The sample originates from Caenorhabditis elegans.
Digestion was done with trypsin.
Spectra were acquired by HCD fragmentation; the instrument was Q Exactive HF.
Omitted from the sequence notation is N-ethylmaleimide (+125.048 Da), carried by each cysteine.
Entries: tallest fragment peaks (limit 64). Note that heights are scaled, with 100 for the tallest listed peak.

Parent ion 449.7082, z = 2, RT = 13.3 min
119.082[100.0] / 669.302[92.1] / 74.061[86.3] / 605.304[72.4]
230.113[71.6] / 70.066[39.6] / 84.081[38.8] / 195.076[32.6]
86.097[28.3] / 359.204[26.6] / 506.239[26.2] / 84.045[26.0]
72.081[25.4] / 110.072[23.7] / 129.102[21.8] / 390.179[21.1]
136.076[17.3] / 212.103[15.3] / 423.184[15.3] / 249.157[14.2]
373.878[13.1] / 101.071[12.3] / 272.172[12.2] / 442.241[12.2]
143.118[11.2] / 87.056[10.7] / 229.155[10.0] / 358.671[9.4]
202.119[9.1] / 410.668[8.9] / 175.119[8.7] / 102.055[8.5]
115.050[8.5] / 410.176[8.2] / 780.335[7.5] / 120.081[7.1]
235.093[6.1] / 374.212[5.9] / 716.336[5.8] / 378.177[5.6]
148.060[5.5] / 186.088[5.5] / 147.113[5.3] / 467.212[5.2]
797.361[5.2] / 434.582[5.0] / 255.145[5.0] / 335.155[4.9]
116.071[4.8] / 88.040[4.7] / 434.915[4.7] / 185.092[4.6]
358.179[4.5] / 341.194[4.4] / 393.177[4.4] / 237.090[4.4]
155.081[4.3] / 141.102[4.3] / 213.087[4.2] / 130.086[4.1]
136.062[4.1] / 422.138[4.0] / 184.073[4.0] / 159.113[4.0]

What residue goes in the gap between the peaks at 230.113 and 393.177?
The separation is 163.064, consistent with tyrosine (Y) at residue mass 163.063.

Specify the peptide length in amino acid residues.
Its length is 7 residues.

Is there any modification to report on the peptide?
Yes, modified as follows: oxidation on M4.

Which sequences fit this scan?
TQYM[+15.9949]SPR
Certainty: 0.99
Close rivals: nothing close

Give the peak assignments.
Imm-P at 70.066; a1 at 74.061; Imm-Q-17 at 84.045; Imm-Q at 101.071; Imm-Y at 136.076; y1 at 175.119; int. SP at 185.092; a2 at 202.119; b2-18 at 212.103; b2-17 at 213.087; b2 at 230.113; y2-17 at 255.145; y2 at 272.172; y5^2 at 335.155; y3-18 at 341.194; y3 at 359.204; y6-18^2 at 390.179; b3 at 393.177; y4-64 at 442.241; y4 at 506.239; y5-64 at 605.304; y5 at 669.302; y6-17 at 780.335; y6 at 797.361